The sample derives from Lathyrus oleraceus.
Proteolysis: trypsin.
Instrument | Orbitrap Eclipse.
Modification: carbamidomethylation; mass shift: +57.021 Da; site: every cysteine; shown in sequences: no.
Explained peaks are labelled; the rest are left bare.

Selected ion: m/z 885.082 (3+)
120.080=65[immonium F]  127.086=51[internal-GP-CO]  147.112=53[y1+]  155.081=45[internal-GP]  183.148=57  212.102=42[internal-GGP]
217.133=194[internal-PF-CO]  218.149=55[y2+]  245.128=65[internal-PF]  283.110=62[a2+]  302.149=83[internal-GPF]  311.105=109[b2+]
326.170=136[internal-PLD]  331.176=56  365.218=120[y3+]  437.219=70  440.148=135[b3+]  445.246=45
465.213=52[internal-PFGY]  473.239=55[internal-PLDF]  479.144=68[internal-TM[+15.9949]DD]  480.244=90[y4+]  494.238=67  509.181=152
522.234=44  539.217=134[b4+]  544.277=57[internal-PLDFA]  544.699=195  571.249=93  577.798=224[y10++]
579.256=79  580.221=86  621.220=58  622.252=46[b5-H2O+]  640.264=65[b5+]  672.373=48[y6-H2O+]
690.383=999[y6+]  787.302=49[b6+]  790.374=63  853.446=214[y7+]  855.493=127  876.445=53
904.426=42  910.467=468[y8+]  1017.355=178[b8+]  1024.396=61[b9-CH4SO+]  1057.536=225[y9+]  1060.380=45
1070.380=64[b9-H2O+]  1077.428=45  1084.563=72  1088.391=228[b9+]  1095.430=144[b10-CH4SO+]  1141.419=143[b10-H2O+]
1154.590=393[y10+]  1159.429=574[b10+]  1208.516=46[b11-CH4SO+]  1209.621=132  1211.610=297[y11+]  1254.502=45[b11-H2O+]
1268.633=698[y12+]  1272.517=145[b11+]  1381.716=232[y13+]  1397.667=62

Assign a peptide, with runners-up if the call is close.
M[+15.9949]YEVTM[+15.9949]DDAAIIGGPFGYPLDFAK
Certainty: firm, 99%

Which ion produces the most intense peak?
You are looking at y6+ at m/z 690.383, which corresponds to the last 6 residues (PLDFAK), charge 1+.

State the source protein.
Plastid-lipid-associated protein 12 (KIW84_066462, A0A9D5A8M4, Pisum sativum), residues 326 to 349.